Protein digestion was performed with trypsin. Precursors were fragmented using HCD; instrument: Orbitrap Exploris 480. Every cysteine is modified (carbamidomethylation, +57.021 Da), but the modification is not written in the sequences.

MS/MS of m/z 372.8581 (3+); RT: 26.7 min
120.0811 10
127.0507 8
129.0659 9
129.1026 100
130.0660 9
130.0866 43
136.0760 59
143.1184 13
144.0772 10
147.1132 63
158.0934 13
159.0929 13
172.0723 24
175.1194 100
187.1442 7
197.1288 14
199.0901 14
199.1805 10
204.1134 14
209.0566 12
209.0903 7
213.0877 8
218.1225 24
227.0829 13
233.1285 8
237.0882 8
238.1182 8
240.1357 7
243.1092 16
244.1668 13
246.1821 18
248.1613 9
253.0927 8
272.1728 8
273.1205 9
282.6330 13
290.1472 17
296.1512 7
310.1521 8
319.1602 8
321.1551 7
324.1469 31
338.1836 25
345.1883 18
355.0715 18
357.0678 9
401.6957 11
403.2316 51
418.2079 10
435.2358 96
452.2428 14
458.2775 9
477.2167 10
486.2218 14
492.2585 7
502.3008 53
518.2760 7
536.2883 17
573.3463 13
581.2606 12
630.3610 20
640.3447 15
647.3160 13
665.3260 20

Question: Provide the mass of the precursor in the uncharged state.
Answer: 1115.552 Da [(m/z − 1.00728) × 3].

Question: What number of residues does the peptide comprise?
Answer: A total of 8 residues.

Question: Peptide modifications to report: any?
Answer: No modifications to list.

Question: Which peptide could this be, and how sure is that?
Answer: KWHETPYR (prob. 99%)

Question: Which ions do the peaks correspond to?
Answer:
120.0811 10 none
127.0507 8 none
129.0659 9 none
129.1026 100 none
130.0660 9 none
130.0866 43 none
136.0760 59 imm Y
143.1184 13 none
144.0772 10 none
147.1132 63 none
158.0934 13 b2++
159.0929 13 imm W
172.0723 24 none
175.1194 100 y1
187.1442 7 none
197.1288 14 none
199.0901 14 none
199.1805 10 none
204.1134 14 none
209.0566 12 none
209.0903 7 none
213.0877 8 none
218.1225 24 y3++
227.0829 13 none
233.1285 8 none
237.0882 8 none
238.1182 8 none
240.1357 7 none
243.1092 16 none
244.1668 13 none
246.1821 18 none
248.1613 9 none
253.0927 8 none
272.1728 8 none
273.1205 9 none
282.6330 13 b4-NH3++
290.1472 17 none
296.1512 7 none
310.1521 8 none
319.1602 8 none
321.1551 7 y2-NH3
324.1469 31 none
338.1836 25 y2
345.1883 18 none
355.0715 18 none
357.0678 9 none
401.6957 11 y6++
403.2316 51 none
418.2079 10 y3-NH3
435.2358 96 y3
452.2428 14 b3
458.2775 9 none
477.2167 10 none
486.2218 14 y7-NH3++
492.2585 7 none
502.3008 53 none
518.2760 7 y4-H2O
536.2883 17 y4
573.3463 13 none
581.2606 12 none
630.3610 20 none
640.3447 15 none
647.3160 13 y5-H2O
665.3260 20 y5
Another precursor seems to contribute: NGAVIDR/2 at m/z 372.71, with b2 172.0723, b3 243.1092, y2 290.1472, y3 403.2316, y4 502.3008, y6 630.3610